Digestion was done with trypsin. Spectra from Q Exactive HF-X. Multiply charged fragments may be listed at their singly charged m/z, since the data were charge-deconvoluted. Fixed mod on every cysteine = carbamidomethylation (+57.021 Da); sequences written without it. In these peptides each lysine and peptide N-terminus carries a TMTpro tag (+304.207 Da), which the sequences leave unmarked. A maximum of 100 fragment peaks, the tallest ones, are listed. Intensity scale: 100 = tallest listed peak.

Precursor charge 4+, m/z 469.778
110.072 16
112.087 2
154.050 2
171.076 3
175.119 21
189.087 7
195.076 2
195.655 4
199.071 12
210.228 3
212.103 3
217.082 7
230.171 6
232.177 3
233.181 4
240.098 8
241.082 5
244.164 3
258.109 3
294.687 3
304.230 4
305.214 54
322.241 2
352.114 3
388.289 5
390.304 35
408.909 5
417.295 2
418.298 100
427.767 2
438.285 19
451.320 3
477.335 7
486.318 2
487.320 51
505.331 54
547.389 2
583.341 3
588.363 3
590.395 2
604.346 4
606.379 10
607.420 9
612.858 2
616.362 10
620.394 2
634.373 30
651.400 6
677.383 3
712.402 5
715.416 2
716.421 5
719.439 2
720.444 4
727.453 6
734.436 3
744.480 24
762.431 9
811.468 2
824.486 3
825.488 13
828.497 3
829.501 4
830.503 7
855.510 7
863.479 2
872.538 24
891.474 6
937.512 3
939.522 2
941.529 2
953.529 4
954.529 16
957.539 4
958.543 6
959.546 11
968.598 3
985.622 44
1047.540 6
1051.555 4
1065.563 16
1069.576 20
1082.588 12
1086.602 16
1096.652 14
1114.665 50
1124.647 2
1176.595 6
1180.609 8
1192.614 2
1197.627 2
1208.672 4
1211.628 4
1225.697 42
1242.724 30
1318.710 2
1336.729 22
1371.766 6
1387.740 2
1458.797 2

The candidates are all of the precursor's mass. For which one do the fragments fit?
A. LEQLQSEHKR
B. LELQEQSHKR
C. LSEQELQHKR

Answer: C, LSEQELQHKR. Matches (b and y ions) = 5 for A, 5 for B and 14 for C.

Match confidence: near certain
Fragment assignments: 110.07: H immonium; 112.09: R-NH3 immonium; 175.12: y1+; 189.09: SE-CO internal; 199.07: SE-H2O internal; 217.08: SE internal; 240.10: EQ-H2O internal; 258.11: EQ internal; 305.21: intact tag; 390.30: a1+; 418.30: b1+; 477.34: a2+; 487.32: b2-H2O+; 505.33: b2+; 590.40: y2-NH3+; 606.38: a3+; 607.42: y2+; 612.86: y7-H2O++; 616.36: b3-H2O+; 634.37: b3+; 677.38: y8-H2O++; 727.45: y3-NH3+; 734.44: a4+; 744.48: y3+; 762.43: b4+; 855.51: y4-NH3+; 863.48: a5+; 872.54: y4+; 891.47: b5+; 968.60: y5-NH3+; 985.62: y5+; 1096.65: y6-H2O+; 1114.67: y6+; 1225.70: y7-NH3+; 1242.72: y7+; 1371.77: y8+; 1458.80: y9+